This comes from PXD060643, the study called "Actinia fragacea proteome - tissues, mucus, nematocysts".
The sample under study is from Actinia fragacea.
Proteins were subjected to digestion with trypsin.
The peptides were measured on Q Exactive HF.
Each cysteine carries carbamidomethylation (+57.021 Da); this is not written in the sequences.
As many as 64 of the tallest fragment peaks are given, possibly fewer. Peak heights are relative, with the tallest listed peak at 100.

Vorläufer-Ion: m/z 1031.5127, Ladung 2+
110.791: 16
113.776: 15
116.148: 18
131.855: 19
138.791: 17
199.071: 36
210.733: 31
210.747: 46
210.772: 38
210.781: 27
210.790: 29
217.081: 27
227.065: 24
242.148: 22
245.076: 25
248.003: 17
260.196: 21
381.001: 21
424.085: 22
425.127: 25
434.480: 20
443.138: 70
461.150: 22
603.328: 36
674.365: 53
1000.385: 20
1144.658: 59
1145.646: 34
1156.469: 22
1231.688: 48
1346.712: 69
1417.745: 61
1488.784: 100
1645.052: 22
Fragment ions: 217.081 [a2+], 227.065 [b2-H2O+], 245.076 [b2+], 260.196 [y2+], 443.138 [b4-H2O+], 461.150 [b4+], 603.328 [y5+], 674.365 [y6+], 1144.658 [y10+], 1231.688 [y11+], 1346.712 [y12+], 1417.745 [y13+], 1488.784 [y14+]
Top candidate: EDESIAADSPFLLALDDIK
Confidence: confident, 99%
Mods: none | Backbone bonds with an ion: 10 of 18 | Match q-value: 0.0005 | From protein: Mitochondrial import receptor subunit TOM70-like (LOC116292097, A0A6P8HRE5) | Location: 237-255 | Precursor neutral mass: 2061.011 Da | Residues the ladder does not order: E1-D2, E3-S4, P10-L13, L15-D17, I18-K19